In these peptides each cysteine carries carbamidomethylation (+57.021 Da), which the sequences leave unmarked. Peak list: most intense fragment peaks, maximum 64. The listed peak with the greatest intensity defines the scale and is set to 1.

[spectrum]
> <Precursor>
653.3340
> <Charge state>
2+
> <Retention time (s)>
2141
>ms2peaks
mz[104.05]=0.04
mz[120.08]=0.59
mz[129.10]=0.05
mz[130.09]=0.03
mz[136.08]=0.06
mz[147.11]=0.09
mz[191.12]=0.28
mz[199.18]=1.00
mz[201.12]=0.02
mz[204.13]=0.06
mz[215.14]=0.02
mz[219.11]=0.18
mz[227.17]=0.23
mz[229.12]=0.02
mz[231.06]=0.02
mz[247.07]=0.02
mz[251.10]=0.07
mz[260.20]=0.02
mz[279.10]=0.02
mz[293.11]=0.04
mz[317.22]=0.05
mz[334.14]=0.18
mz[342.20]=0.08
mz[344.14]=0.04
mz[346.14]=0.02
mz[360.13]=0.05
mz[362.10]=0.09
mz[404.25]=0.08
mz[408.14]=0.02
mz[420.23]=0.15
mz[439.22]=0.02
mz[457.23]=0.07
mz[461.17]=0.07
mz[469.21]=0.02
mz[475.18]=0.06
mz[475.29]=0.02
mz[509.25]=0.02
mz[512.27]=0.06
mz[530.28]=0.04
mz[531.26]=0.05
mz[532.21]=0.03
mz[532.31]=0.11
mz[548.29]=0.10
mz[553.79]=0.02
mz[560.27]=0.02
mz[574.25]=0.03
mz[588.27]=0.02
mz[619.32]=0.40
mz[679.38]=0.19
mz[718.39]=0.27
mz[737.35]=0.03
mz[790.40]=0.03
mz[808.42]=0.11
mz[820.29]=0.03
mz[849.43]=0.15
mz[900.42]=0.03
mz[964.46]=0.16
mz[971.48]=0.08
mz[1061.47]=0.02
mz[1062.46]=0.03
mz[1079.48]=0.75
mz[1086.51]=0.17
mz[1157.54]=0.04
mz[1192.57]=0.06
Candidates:
#1 LIDDMVAQCLK | very high
PTMs: only the fixed ones | Molecular formula: C55H96N14O18S2 | Error: +5.1 ppm | Intensity explained: 61% | Backbone bonds with an ion: 10 of 10 | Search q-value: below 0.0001 | Protein match: Isocitrate dehydrogenase [NADP] (NEZAVI_LOCUS11543, A0A9P0HHV4) | Residues: 282-292 | Taxon: Nezara viridula
Marked peaks: 199.18 a2, 1079.48 y9, 619.32 y5, 718.39 y6, 227.17 b2, 964.46 y8, 420.23 y3, 849.43 y7, 548.29 y4, 362.10 int DDM, 147.11 y1, 342.20 b3, 457.23 b4, 461.17 int DDMV, 475.18 int IDDM, 1192.57 y10, 531.26 y4-NH3, 129.10 y1-H2O, 360.13 int AQC, 344.14 int IDD, 530.28 y4-H2O, 104.05 imm. M, 1062.46 y9-NH3, 130.09 y1-NH3, 260.20 y2, 229.12 int ID, 247.07 int DM, 588.27 b5, 1061.47 y9-H2O, 439.22 b4-H2O, 231.06 int DD, 346.14 int DMV, 560.27 a5, 201.12 int ID-CO
Likely interfering peptide: FADYEFGASLGK, 2+, precursor 652.81. Ions: 204.13 y2, 219.11 b2, 317.22 y3, 334.14 b3, 404.25 y4, 475.29 y5, 532.31 y6, 679.38 y7, 808.42 y8, 971.48 y9, 1086.51 y10, 1157.54 y11

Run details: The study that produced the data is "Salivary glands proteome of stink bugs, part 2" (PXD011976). Sample from Nezara viridula. Protease: trypsin. The experiment used Q Exactive Plus as its mass spectrometer.